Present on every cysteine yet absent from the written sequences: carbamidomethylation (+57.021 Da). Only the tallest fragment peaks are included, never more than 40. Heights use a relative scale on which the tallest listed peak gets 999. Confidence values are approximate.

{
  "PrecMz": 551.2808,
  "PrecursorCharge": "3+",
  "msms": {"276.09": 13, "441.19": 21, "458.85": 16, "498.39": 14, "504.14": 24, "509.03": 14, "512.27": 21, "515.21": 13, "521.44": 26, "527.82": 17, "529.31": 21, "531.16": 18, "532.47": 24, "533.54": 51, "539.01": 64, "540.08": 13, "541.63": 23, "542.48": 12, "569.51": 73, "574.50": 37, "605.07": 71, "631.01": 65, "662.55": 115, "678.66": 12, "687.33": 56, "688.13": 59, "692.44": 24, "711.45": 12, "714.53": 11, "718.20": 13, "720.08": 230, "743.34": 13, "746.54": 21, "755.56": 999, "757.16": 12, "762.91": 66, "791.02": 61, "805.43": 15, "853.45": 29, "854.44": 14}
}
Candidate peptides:
#1 AAADDAAADHPLVSSLK (confidence 99%)
Modifications: none
Formula: C70H114N20O26
Calculated monoisotopic mass: 1650.8213 Da
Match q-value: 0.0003
Order not fixed by the main ion series: A7-K17
Annotated peaks:
y11^2+	569.51
y12^2+	605.07
y13^2+	662.55
y14^2+	720.08
y15^2+	755.56
y16^2+	791.02

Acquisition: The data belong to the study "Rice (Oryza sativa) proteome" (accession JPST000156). The sample derives from Oryza sativa. Recorded for this sample: material: undifferentiated cultured cells; extract: tryptic digest. Protein cleavage by trypsin. The instrument used was LTQ Orbitrap. The fragment scans are low resolution (about ±0.5 m/z).